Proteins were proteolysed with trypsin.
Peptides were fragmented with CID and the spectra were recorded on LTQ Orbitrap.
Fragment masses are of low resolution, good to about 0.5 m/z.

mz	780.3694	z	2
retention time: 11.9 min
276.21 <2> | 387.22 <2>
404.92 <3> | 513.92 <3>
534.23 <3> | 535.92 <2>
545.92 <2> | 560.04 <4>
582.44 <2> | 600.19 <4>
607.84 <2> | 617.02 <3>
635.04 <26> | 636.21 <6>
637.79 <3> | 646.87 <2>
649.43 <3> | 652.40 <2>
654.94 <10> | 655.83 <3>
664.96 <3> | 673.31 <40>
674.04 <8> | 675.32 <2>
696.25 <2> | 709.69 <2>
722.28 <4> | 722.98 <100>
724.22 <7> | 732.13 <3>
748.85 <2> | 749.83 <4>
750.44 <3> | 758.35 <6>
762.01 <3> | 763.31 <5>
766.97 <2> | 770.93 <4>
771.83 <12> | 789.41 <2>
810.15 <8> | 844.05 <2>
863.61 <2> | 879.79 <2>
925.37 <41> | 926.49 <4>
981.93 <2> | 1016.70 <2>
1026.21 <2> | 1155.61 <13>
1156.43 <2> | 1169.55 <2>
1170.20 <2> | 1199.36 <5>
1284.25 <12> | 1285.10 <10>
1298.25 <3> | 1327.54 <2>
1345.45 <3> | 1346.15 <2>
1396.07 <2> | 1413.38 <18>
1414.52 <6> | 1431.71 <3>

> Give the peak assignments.
m/z 404.92: y3 +EEK
m/z 534.23: y4 +E
m/z 635.04: y5 +T
m/z 560.04: y9++
m/z 1345.45: y11 +PE
m/z 673.31: y11++
m/z 722.98: y12++ +V
m/z 696.25: b6
m/z 810.15: b7 +N
m/z 925.37: b8 +D
m/z 1026.21: b9 +T
m/z 1284.25: b11 +EE
m/z 1413.38: b12 +E
m/z 617.02: y5-H2O
m/z 732.13: y6-H2O
m/z 636.21: y5 isotope
m/z 926.49: b8 isotope
m/z 1285.10: b11 isotope
m/z 1414.52: b12 isotope

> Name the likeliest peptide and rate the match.
  DVPERVNDTEEEK - 0.99

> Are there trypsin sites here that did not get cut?
No cut occurred after R5, so the count is 1.